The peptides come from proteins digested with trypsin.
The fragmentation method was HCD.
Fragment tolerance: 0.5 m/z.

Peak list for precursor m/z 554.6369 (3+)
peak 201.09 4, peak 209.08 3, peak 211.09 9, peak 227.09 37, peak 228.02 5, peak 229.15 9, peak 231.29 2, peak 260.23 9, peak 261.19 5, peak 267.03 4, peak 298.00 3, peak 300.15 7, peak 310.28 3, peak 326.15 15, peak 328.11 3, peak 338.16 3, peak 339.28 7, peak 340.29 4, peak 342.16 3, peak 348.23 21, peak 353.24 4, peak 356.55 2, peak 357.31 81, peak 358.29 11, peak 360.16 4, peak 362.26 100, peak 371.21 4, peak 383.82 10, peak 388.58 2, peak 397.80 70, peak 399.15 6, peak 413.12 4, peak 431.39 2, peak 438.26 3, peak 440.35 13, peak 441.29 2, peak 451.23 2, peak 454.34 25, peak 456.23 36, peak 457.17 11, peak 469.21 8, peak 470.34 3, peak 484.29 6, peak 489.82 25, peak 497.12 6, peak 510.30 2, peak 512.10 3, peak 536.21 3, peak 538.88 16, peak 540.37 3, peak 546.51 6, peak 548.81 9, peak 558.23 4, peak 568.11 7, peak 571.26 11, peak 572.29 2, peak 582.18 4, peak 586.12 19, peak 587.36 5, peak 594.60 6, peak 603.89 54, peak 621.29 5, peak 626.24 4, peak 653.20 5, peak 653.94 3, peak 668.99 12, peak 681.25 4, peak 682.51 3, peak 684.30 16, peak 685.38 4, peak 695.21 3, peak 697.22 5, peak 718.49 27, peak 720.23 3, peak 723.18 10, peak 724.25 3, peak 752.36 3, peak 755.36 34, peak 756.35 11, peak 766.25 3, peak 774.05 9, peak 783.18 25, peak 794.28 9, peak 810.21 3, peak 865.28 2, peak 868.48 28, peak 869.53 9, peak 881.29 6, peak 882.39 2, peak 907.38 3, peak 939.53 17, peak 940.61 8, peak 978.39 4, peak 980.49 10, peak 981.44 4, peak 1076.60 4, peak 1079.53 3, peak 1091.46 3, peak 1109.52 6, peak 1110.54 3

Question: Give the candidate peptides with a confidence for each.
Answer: {"PEVMEHALALDVPLK": 0.99}

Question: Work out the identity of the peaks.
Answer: b2 at 227.09 | b4^2+ or y4^2+ at 229.15 | y2 at 260.23 | b3 at 326.15 | y3 at 357.31 | y3 isotope at 358.29 | b6^2+ at 362.26 | b7^2+ at 397.80 | y4-18 at 438.26 | b8^2+ at 454.34 | y4 at 456.23 | b9^2+ at 489.82 | y10^2+ at 538.88 | precursor-18^3+ at 548.81 | y5 at 571.26 | y5 isotope at 572.29 | b5 at 586.12 | b11^2+ at 603.89 | y12^2+ at 668.99 | y6 at 684.30 | y6 isotope at 685.38 | y13^2+ at 718.49 | b6 at 723.18 | b6 isotope at 724.25 | y7 at 755.36 | y7 isotope at 756.35 | y14-18^2+ at 774.05 | y14^2+ at 783.18 | b7 at 794.28 | y8 at 868.48 | y8 isotope at 869.53 | b8 at 907.38 | y9 at 939.53 | y9 isotope at 940.61 | b9 at 978.39 | y10 at 1076.60 | b10 at 1091.46

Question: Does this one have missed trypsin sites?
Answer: There are none.

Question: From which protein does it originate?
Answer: DNA polymerase I (polA, O34996), residues 853 to 867.